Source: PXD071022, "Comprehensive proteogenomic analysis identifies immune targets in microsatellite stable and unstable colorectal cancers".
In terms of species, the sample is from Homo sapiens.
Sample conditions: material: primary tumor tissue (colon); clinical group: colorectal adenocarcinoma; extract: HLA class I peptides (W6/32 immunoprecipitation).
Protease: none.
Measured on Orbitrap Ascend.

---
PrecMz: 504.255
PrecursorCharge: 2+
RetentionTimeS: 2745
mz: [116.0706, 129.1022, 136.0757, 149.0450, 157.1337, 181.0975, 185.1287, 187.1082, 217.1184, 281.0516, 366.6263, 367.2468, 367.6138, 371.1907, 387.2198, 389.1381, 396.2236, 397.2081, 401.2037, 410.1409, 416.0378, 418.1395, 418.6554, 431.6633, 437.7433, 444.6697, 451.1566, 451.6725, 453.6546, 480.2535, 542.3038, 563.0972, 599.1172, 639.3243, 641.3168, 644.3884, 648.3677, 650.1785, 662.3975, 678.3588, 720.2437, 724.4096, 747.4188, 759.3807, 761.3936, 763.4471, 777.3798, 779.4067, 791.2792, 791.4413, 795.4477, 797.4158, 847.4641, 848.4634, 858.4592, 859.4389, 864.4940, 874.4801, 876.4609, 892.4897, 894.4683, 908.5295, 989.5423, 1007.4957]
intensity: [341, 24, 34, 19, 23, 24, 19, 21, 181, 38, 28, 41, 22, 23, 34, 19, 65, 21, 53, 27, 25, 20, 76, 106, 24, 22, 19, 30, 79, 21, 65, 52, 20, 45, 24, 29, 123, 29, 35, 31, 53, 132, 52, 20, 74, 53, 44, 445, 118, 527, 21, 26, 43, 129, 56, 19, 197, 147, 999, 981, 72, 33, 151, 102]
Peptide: MPMSRVSTV
Estimated probability: 0.90
Mods: none; Calculated monoisotopic mass: 1006.4940 Da; Bond coverage: 3 of 8; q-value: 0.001; Protein match: Armadillo repeat-containing X-linked protein 5 (ARMCX5, Q6P1M9); Residues: 111-119; Organism: Homo sapiens; Residues the ladder does not order: S4-V9
Matched peaks: 648.3677 is y6; 779.4067 is y7; 876.4609 is y8; 387.2198 is y4-H2O; 761.3936 is y7-H2O; 858.4592 is y8-H2O; 859.4389 is y8-NH3; 1007.4957 is prec